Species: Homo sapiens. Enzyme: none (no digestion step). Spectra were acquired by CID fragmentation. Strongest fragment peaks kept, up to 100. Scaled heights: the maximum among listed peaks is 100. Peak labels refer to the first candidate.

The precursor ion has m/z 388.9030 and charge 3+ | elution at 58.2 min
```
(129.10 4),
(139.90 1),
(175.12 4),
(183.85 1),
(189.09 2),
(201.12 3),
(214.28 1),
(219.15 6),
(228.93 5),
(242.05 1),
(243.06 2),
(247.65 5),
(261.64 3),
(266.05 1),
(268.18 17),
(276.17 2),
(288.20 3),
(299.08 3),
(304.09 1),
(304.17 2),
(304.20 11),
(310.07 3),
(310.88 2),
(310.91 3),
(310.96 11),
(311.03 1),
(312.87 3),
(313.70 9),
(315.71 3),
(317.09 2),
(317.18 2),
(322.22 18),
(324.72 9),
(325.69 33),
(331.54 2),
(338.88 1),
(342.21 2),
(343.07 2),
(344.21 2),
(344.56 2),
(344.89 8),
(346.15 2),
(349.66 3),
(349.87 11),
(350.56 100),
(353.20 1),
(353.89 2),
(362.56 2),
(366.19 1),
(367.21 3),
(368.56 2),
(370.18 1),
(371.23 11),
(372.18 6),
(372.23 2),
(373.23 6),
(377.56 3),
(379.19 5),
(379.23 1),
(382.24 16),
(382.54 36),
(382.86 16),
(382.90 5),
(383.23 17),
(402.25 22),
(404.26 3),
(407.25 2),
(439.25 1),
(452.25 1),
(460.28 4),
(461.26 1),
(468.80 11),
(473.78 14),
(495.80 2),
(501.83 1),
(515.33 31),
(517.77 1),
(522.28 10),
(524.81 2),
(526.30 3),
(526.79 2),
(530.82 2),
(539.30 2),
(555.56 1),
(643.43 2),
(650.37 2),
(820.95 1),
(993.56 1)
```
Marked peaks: y1 +R (175.12), y2 +L (288.20), y3 +N (402.25), y4 +L (515.33), y5 +K (643.43), y5^2 (322.22), y7^2 +RH (468.80), y7^3 (312.87), y8^3 +L (350.56), b4 (522.28), b4^2 (261.64), b5 +K (650.37), b5^2 (325.69), b6^2 +L (382.24), b7^2 +N (439.25), b8^2 +L (495.80), y5-NH3^2 (313.70), y7-NH3^2 (460.28), b3-H2O (367.21), b5-NH3^2 (317.18), b6-H2O^2 (373.23), a2 (201.12), parent-H2O^3 (382.90), parent-NH3^3 (383.23), LRH internal (407.25)
Putative peptide: DLRHKLNLR (99%)
Mods: none
Bonds covered: 7 of 8
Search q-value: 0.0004
From protein: ATP-dependent RNA helicase DDX42 (DDX42, Q86XP3)
Organism: Homo sapiens
Order not shown by the fragments: R3-H4